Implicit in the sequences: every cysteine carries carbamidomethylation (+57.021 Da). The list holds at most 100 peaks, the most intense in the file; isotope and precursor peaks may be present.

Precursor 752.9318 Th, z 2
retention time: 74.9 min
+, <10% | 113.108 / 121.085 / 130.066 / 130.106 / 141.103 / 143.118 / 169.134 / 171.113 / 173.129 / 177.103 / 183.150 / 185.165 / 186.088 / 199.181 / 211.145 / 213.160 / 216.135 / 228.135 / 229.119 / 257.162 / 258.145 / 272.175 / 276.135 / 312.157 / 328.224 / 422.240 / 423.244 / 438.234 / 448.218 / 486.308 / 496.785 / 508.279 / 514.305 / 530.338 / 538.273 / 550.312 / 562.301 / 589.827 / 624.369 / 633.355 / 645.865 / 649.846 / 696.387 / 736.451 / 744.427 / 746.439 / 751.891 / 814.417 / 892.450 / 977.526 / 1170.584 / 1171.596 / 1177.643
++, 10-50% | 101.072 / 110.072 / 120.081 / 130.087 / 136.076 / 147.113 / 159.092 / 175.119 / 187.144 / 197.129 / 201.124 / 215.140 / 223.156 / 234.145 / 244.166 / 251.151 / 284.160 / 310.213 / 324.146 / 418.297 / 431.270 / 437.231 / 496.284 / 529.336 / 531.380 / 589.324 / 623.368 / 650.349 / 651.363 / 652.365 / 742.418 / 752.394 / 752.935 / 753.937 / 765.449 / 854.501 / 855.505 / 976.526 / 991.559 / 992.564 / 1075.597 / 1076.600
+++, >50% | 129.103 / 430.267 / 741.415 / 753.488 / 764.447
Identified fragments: 147.113 (y1+ +K); 234.145 (y2+ +S); 430.267 (y4+ +PV); 529.336 (y5+ +V); 741.415 (y7+ +PD); 854.501 (y8+ +I); 991.559 (y9+ +H); 496.284 (y9++); 1177.643 (y10+ +W); 589.324 (y10++); 645.865 (y11++ +L); 696.387 (y12++ +T); 215.140 (b2+ +IT); 328.224 (b3+ +L); 514.305 (b4+ +W); 651.363 (b5+ +H); 764.447 (b6+ +I); 976.526 (b8+ +PD); 1075.597 (b9+ +V); 129.103 (y1-H2O+); 130.087 (y1-NH3+); 216.135 (y2-H2O+); 197.129 (b2-H2O+); 310.213 (b3-H2O+); 633.355 (b5-H2O+); 746.439 (b6-H2O+); 187.144 (a2+); 486.308 (a4+); 623.368 (a5+); 736.451 (a6+); 752.935 (parent++); 183.150 (IP-CO internal); 211.145 (IP internal); 223.156 (HI-CO internal); 251.151 (HI internal); 284.160 (PVS internal); 312.157 (PDV internal); 324.146 (WH internal); 437.231 (LWH internal); 508.279 (PDVPV internal); 550.312 (LWHI internal); 110.072 (Imm-H); 159.092 (Imm-W); 130.106 (y1-H2O+ 13C); 431.270 (y4+ 13C); 438.234 (LWH internal 13C); 496.785 (y9++ 13C); 530.338 (y5+ 13C); 589.827 (y10++ 13C); 624.369 (a5+ 13C); 652.365 (b5+ 13C); 742.418 (y7+ 13C); 765.449 (b6+ 13C); 855.505 (y8+ 13C); 977.526 (b8+ 13C); 992.564 (y9+ 13C); 1076.600 (b9+ 13C)
What it could be:
  ITLWHIPDVPVSK: 0.99
Modifications: none
Formula: C72H113N17O18
Calculated monoisotopic mass: 1503.8449 Da
Mass error: +2.7 ppm
Explained intensity: 71%
Bonds covered: 10 of 12
Protein match: WD repeat-containing protein 72 (WDR72, Q3MJ13)
Organism: Homo sapiens
Observed mass: 1503.849 Da

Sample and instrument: The sample under study is from Homo sapiens. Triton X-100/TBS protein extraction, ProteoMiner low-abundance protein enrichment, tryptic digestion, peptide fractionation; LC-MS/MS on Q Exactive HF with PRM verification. Recorded for this sample: material: kidney tissue; method: LC-MS/MS, Q Exactive HF. Protein cleavage by trypsin. The fragmentation method was HCD.